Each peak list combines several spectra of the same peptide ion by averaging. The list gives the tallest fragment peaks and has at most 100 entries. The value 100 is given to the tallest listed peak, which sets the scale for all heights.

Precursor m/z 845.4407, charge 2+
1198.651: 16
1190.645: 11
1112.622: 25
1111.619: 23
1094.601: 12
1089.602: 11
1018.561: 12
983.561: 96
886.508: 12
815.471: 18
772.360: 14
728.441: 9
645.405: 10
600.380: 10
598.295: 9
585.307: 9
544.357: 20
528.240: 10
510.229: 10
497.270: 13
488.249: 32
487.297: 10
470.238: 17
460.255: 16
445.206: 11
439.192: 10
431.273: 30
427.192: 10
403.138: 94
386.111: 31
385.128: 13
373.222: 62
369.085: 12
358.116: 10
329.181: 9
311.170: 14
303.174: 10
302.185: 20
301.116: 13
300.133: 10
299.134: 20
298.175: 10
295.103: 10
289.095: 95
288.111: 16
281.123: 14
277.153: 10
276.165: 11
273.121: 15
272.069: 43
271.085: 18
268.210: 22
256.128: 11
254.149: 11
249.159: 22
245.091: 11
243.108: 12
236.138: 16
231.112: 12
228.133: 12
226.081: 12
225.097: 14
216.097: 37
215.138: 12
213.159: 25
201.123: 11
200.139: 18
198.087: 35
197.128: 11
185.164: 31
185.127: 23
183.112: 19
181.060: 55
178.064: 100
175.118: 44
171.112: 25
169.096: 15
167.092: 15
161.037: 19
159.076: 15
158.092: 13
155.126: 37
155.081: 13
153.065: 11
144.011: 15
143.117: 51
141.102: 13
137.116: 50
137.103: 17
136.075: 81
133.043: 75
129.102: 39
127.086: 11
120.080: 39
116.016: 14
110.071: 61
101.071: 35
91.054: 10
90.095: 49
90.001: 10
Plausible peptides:
1. AVM[+43.0058]FSQPASQLLAGAR (99%)
Theoretical neutral mass: 1688.8668 Da
Bonds covered: 11 of 15
Protein match: TraK lipoprotein (traK, P41066)
Position in protein: 215-230
Residues the ladder does not order: A1-V2, M3-F4, L12-A13, G14-A15
Identified fragments:
983.561  y10+
143.117  a2+
175.118  y1+
120.080  F immonium
101.071  Q immonium
1112.622  y11+ isotope
171.112  b2+
1111.619  y11+
815.471  y8+
1198.651  y12+
158.092  y1-NH3+
1094.601  y11-NH3+
886.508  y9+
600.380  y6+
487.297  y5+
303.174  y3+
728.441  y7+

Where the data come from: Taxon: Escherichia coli. Frag. method: HCD.